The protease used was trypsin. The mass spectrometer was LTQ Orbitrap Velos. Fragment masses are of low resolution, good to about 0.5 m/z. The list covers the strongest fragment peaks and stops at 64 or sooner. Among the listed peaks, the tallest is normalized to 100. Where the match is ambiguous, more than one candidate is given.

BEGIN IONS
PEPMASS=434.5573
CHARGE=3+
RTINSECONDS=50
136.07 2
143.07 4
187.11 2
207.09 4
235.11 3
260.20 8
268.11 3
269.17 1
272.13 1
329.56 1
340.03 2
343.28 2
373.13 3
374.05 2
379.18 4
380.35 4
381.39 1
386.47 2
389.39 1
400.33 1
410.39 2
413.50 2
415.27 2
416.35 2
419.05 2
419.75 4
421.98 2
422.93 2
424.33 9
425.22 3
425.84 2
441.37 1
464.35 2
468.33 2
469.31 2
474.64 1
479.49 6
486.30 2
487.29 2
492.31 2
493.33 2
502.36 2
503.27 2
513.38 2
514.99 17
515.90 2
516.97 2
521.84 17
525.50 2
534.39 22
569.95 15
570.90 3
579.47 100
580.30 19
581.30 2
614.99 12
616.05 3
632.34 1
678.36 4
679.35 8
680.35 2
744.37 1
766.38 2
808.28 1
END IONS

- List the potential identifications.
  - YAWHGALQDLK - 99%

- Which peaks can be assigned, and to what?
  260.20: y2; 503.27: y4; 534.39: y9++; 569.95: y10++; 235.11: b2; 614.99: b5; 521.84: b9++; 207.09: a2; 616.05: b5 iso1

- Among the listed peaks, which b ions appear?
  b2, b5 and b9.

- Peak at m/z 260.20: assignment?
  m/z 260.20, ion y2, the last 2 residues (LK), charge 1+.